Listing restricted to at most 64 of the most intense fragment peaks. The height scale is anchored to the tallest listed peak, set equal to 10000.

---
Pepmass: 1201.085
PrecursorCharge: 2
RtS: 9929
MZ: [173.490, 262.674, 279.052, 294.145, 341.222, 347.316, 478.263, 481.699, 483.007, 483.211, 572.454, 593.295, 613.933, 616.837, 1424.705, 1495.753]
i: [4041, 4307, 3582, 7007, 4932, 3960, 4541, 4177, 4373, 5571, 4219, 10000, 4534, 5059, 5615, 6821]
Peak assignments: [(294.145, "y2 +M(ox)K"), (478.263, "y4 +AI"), (593.295, "y5 +D"), (1424.705, "y12"), (1495.753, "y13 +A")]
Interpretation: ASFTEEQLADNFQTLIDAIM(ox)K [probable]
Modified residues: oxidation on M20
Theoretical neutral mass: 2400.1519 Da
Intensity explained: 41%
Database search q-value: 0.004
Source protein: Large ribosomal subunit protein uL1 (rplA, A0ABV1D9S0)
Position in protein: 178-198
Neutral mass: 2400.155 Da

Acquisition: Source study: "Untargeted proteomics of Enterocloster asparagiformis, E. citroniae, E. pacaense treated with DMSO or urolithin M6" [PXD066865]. The sample: material: cell lysate; treatment: vehicle (DMSO); time: 4 h. Protein digestion was performed with trypsin. Data acquired on Orbitrap Fusion.